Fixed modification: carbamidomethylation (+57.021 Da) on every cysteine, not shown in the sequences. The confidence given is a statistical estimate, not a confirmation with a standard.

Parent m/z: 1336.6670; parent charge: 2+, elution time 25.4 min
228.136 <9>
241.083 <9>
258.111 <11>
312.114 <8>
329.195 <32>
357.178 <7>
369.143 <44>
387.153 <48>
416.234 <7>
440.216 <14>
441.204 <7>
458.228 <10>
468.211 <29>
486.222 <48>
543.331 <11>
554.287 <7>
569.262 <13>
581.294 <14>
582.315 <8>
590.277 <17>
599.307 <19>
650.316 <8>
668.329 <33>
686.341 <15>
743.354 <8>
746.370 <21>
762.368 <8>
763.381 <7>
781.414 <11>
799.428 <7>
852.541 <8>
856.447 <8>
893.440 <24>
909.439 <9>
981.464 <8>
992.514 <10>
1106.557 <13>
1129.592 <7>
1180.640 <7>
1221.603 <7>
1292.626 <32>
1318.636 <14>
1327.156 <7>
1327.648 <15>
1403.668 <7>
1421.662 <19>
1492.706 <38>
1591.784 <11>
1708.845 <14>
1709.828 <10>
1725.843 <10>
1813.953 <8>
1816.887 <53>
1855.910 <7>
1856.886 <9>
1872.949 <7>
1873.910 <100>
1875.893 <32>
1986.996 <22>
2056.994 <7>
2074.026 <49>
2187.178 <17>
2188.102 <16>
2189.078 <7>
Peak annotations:
329.195  y3
1327.648  parent-18^2
543.331  y5
1725.843  y15
852.541  y8
Putative peptide: SATLNAELFSDYFNSCPVITIPGR
ID confidence: very low, 35%
Alternative assignments: AQTVAASASSGNDQRLKEAAANGGSGPR as its M+1 isotope [very low, 5%]; something unlisted [low, 60%]
The evidence is split between these peptides.

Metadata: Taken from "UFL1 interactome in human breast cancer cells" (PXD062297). The sample under study is from Homo sapiens. The study seeks binding partners of UFL1 in breast cancer cells. Flag-tagged UFL1 was pulled down from MG132-treated MDA-MB-231 cells and co-precipitated proteins identified by mass spectrometry. Sample details: strain: MDA-MB-231; material: cells; genotype: stable expression of Flag-UFL1; treatment: MG132; anti-Flag pull-down of Flag-UFL1; time: 6 h MG132; extract: anti-Flag immunoprecipitate, in-gel tryptic digest. Proteins were cut into peptides with trypsin. Fragmentation by HCD; spectra measured on Q Exactive.